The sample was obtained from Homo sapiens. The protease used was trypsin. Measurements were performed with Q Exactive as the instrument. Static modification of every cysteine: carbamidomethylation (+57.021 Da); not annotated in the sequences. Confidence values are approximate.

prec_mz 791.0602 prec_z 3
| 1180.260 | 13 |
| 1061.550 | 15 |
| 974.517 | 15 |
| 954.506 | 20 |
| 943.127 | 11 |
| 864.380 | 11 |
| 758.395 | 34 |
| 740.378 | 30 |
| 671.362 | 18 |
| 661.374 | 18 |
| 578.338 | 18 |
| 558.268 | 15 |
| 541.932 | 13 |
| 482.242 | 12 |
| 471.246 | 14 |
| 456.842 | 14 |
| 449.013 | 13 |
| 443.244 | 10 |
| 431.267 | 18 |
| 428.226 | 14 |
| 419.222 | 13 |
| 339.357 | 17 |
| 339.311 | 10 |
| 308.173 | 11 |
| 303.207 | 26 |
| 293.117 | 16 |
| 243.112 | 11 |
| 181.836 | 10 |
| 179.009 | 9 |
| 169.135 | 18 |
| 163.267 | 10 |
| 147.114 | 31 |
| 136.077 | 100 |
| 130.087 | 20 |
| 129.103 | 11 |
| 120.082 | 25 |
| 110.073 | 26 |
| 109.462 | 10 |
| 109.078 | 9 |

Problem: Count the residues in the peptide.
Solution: Residues: 21.

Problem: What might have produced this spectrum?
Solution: {"LGHYSLSPVYESGQQM[Oxidation]FQGVK": "firm, 99%"}

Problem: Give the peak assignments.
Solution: 147.11 [y1], 303.21 [y3], 431.27 [y4], 578.34 [y5], 308.17 [b3], 471.25 [b4], 558.27 [b5], 671.36 [b6], 758.40 [b7], 428.23 [b8²⁺], 954.51 [b9], 129.10 [y1-H2O], 130.09 [y1-NH3], 661.37 [y6-CH4SO], 974.52 [y9-CH4SO], 1061.55 [y10-CH4SO], 740.38 [b7-H2O], 419.22 [b8-H2O²⁺], 443.24 [a4], 293.12 [int(YE)], 110.07 [imm H], 120.08 [imm F], 136.08 [imm Y]